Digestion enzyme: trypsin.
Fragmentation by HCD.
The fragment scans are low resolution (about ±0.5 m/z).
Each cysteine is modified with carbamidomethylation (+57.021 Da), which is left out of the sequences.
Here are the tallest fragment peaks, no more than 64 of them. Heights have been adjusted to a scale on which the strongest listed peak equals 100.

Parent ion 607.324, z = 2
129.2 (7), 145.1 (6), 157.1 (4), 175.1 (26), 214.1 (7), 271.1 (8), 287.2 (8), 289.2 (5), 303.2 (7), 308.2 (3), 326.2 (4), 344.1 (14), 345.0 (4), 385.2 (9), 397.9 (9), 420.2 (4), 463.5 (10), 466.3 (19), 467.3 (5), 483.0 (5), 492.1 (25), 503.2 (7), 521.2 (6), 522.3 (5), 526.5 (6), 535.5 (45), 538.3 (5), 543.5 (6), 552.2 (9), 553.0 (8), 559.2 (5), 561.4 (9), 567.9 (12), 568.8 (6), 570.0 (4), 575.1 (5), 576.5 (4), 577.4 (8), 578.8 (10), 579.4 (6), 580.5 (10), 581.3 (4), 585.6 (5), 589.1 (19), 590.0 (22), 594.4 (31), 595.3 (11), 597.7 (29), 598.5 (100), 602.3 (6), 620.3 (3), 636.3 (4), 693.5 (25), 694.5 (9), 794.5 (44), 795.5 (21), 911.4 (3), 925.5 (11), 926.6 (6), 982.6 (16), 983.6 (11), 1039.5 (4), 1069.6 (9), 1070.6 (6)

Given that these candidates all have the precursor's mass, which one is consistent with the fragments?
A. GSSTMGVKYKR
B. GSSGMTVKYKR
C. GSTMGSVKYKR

Answer: B, GSSGMTVKYKR. In terms of matched b and y ions, the counts are 15 for A, 21 for B and 13 for C.

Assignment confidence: 99%
Interpreted peaks: 598.5 (p-H2O++), 535.5 (y9++), 794.5 (y6), 594.4 (y4), 175.1 (y1), 492.1 (y8++), 693.5 (y5), 795.5 (y6 isotope), 466.3 (y3), 982.6 (y8), 925.5 (y7), 595.3 (y4 isotope), 983.6 (y8 isotope), 463.5 (y7++), 578.8 (y10++), 397.9 (y6++), 694.5 (y5 isotope), 1069.6 (y9), 271.1 (b4-H2O), 577.4 (y4-NH3), 214.1 (b3-H2O), 503.2 (b6-H2O), 303.2 (y2), 926.6 (y7 isotope), 1070.6 (y9 isotope), 521.2 (b6), 602.3 (b7-H2O), 145.1 (b2), 289.2 (b4), 467.3 (y3 isotope), 420.2 (b5), 157.1 (y1-H2O), 1039.5 (b10), 576.5 (y4-H2O), 620.3 (b7), 911.4 (b9)